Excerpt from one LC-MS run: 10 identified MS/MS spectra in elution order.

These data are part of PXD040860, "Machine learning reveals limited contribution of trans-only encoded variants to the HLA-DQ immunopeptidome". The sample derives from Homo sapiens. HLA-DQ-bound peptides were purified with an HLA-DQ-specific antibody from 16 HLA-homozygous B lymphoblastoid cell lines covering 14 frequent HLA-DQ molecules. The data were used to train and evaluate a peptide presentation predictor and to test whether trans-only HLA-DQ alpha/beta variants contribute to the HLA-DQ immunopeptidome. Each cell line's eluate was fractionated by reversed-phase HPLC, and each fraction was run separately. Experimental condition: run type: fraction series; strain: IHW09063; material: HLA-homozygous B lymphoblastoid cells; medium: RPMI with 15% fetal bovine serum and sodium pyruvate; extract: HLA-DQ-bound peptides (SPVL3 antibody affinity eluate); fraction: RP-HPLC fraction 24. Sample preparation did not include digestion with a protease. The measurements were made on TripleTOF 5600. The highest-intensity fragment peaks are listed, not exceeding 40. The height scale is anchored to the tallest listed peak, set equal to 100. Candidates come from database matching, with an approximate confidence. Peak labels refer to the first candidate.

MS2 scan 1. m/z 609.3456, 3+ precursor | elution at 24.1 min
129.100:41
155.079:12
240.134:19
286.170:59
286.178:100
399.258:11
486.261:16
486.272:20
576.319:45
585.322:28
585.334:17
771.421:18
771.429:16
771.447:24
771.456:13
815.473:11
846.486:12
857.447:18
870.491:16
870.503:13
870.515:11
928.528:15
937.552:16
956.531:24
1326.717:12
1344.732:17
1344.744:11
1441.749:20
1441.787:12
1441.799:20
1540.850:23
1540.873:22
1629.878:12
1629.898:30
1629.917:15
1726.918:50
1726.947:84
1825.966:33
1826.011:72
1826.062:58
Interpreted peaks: {"286.178": "y_3", "399.258": "y_4", "771.421": "y_7", "870.491": "y_8", "1629.898": "y_15", "815.473": "y_15 2+", "1726.947": "y_16", "576.319": "y_16 3+", "857.447": "b_8", "956.531": "b_9", "1540.850": "b_14", "928.528": "a_9", "1826.011": "p", "486.261": "int. DEKL"}
Possible sequences:
- VPSGKIM[+15.9949]QVVDEKLPGL, probability 0.90

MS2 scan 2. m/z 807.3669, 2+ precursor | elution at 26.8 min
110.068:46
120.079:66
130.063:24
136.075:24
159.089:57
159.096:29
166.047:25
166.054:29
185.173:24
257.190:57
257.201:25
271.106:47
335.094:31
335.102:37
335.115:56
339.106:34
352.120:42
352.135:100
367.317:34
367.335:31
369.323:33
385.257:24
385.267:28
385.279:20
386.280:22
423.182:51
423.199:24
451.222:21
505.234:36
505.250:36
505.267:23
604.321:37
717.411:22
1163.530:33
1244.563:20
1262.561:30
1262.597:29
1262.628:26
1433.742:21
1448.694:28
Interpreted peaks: {"166.054": "y_1", "352.135": "y_2", "505.234": "b_4", "604.321": "b_5", "717.411": "b_6", "1163.530": "b_10", "1262.597": "b_11", "1448.694": "b_12", "451.222": "b_8-H2O 2+", "1244.563": "b_11-H2O", "120.079": "F immonium", "159.089": "W immonium"}
Possible sequences:
- FDKNVLDSEDVWM[+15.9949], probability 0.99

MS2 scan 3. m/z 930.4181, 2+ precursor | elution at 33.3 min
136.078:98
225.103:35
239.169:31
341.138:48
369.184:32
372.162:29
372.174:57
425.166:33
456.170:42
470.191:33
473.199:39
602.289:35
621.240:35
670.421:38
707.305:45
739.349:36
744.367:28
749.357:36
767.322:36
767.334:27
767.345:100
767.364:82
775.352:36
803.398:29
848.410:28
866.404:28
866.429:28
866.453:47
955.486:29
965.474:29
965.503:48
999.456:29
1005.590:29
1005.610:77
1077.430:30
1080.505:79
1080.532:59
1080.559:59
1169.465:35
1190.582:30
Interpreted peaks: {"767.345": "b_6", "866.429": "b_7", "965.474": "b_8", "1080.505": "b_9", "775.352": "b_13 2+", "602.289": "b_5-H2O", "749.357": "b_6-H2O", "848.410": "b_7-H2O", "739.349": "a_6", "341.138": "int. PDQ", "372.162": "int. FSH", "456.170": "int. DPDQ", "470.191": "int. PDQE", "136.078": "Y immonium"}
Possible sequences:
- FTFSHFVVDPDQEYE, probability 0.90

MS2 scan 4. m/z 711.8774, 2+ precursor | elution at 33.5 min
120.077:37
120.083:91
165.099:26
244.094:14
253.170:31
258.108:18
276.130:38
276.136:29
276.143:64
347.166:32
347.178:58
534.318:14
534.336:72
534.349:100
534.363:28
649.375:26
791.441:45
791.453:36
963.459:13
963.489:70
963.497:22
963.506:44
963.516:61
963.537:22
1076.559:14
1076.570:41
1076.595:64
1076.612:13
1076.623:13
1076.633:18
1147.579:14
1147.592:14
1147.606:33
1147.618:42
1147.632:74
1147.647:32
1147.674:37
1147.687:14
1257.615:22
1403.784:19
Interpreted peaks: {"534.336": "y_4", "649.375": "y_5", "791.441": "y_7", "963.489": "y_9", "1076.570": "y_10", "1147.606": "y_11", "276.136": "b_2", "347.166": "b_3", "244.094": "int. GDA", "258.108": "int. DAA", "120.083": "F immonium"}
Possible sequences:
- FQALGDAADIRFV, probability 0.99

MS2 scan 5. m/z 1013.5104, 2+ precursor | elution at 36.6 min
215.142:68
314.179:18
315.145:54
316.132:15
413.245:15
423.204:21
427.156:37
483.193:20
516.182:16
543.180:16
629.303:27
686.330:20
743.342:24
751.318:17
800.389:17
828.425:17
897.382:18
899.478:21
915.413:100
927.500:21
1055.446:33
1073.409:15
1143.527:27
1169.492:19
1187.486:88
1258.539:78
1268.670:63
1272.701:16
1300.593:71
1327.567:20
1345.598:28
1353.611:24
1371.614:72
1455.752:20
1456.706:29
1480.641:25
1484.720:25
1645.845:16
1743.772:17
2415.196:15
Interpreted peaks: {"215.142": "y_2", "1073.409": "b_9", "1187.486": "b_10", "1300.593": "b_11", "1371.614": "b_12", "686.330": "b_12 2+", "1484.720": "b_13", "427.156": "b_4-H2O", "1055.446": "b_9-H2O", "1169.492": "b_10-H2O", "1353.611": "b_12-H2O", "1456.706": "a_13", "413.245": "int. AIID"}
Possible sequences:
- EEADIREDDNIAIIDVPV, probability 0.90

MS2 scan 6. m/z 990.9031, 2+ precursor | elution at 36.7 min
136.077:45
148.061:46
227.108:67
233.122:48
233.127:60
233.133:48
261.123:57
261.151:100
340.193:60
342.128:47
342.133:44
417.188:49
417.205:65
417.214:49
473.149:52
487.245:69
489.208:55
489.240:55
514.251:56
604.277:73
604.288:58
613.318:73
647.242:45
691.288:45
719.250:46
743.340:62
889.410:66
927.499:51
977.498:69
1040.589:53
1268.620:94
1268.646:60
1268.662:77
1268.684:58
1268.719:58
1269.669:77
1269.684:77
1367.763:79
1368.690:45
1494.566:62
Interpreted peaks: {"148.061": "y_1", "261.151": "y_2", "487.245": "y_4", "889.410": "b_8", "1494.566": "b_13", "136.077": "Y immonium"}
Possible sequences:
- GDPYLDDIDDEMDPEIE, probability 0.90

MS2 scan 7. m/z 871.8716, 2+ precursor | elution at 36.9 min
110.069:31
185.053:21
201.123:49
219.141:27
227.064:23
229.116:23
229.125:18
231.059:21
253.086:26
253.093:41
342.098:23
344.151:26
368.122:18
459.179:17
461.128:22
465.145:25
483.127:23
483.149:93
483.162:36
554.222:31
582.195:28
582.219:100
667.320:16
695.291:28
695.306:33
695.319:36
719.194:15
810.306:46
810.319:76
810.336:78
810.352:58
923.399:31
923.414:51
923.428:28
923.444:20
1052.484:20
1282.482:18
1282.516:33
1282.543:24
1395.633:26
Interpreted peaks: {"253.093": "b_2", "368.122": "b_3", "483.149": "b_4", "582.219": "b_5", "695.306": "b_6", "810.319": "b_7", "923.414": "b_8", "1282.516": "b_11", "465.145": "b_4-H2O", "554.222": "a_5", "201.123": "int. ID-CO", "229.116": "int. ID", "231.059": "int. DD", "344.151": "int. DDL", "459.179": "int. DDLD", "110.069": "H immonium"}
Possible sequences:
- HDDDVIDIEDDLDDV, probability 0.99

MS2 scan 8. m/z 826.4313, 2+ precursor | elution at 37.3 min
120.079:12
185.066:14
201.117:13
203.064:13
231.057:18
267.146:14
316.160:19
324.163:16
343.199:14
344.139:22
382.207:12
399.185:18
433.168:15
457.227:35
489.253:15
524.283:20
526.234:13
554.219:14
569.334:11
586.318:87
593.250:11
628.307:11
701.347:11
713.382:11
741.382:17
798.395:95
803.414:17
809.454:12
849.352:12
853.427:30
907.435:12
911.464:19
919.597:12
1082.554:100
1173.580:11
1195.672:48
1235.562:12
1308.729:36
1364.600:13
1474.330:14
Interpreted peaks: {"586.318": "y_4", "701.347": "y_5", "798.395": "y_6", "911.464": "y_7", "1082.554": "y_9", "1195.672": "y_10", "1308.729": "y_11", "231.057": "b_2", "344.139": "b_3", "457.227": "b_4", "741.382": "b_7", "1235.562": "b_11-NH3", "203.064": "a_2", "316.160": "a_3", "713.382": "a_7", "382.207": "int. NGLP"}
Possible sequences:
- DDILINGLPDWRQP, probability 0.99

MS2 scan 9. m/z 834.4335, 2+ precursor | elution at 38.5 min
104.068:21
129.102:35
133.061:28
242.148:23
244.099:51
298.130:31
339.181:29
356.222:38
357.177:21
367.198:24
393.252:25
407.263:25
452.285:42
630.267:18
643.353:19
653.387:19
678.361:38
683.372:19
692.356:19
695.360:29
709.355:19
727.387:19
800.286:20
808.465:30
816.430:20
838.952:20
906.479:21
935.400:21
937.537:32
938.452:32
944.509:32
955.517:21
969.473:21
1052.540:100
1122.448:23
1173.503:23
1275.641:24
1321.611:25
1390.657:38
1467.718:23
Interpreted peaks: {"452.285": "b_4", "695.360": "b_6", "808.465": "b_7", "1052.540": "b_9", "242.148": "y_2-H2O", "357.177": "y_3-H2O", "678.361": "b_6-NH3", "1275.641": "b_11-H2O", "1390.657": "b_12-H2O"}
Possible sequences:
- [-17.0265]-QVKIDQIEDLQDQL, probability 0.90

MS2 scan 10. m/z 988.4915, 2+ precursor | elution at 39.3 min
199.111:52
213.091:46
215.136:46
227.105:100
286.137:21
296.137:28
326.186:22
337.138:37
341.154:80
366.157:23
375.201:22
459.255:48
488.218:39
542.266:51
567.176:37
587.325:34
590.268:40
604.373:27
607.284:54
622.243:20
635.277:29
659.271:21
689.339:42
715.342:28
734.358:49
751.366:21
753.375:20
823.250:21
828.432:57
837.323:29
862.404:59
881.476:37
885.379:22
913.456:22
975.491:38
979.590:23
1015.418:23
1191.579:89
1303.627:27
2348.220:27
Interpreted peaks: {"459.255": "y_4", "587.325": "y_5", "488.218": "b_4", "635.277": "b_5", "734.358": "b_6", "862.404": "b_7", "975.491": "b_8", "1191.579": "b_10", "215.136": "y_2-H2O", "607.284": "a_5", "341.154": "int. PDQ", "375.201": "int. QFV", "715.342": "int. PDQFVQ"}
Possible sequences:
- FPDQFVQITDPTQPETI, probability 0.99